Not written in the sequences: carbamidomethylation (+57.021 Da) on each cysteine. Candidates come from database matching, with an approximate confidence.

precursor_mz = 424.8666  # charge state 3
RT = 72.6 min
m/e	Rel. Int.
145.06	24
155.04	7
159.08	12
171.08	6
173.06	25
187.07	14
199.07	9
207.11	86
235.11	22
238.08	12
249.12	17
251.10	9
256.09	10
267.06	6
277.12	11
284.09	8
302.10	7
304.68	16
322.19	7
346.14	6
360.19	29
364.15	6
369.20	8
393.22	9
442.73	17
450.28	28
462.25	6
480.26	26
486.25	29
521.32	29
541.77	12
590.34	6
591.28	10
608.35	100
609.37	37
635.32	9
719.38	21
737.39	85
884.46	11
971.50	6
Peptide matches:
#1 DGESFESAFRK 99%
Modified residues: none | Molecular formula: C55H81N15O20 | Monoisotopic mass: 1271.5782 Da | Mass error: -0.2 ppm | Cleavages seen: 7 of 10 | From protein: Small ribosomal subunit protein bS21 (rpsU, Q6MR60) | Organism: Bdellovibrio bacteriovorus | Residues whose order the peaks leave open: D1-G2, F9-K11
Peak annotations:
* 450.28 = y3
* 521.32 = y4
* 608.35 = y5
* 304.68 = y5++
* 737.39 = y6
* 369.20 = y6++
* 884.46 = y7
* 442.73 = y7++
* 971.50 = y8
* 486.25 = y8++
* 173.06 = b2
* 302.10 = b3
* 590.34 = y5-H2O
* 719.38 = y6-H2O
* 360.19 = y6-H2O++
* 541.77 = y9-H2O++
* 155.04 = b2-H2O
* 284.09 = b3-H2O
* 145.06 = a2
* 159.08 = int(SA)
* 187.07 = int(GE)
* 207.11 = int(SF-CO)
* 235.11 = int(SF)
* 249.12 = int(FE-CO)
* 277.12 = int(FE)
* 346.14 = int(ESF-H2O)
* 364.15 = int(ESF)
* 462.25 = int(SAFR)

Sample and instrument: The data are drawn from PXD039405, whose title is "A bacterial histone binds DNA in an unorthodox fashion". The study tests whether the histone-fold protein Bd0055 is an abundant chromatin component in the predatory bacterium Bdellovibrio bacteriovorus. Label-free proteomics was done on whole cell extracts of attack-phase cells and on sucrose-gradient fractions (soluble top fraction versus nucleoid fraction) to measure protein abundance and nucleoid enrichment. This deposit holds whole cell extract runs and top-fraction runs, each in duplicate. The peptides result from digestion with trypsin. Fragmentation = HCD.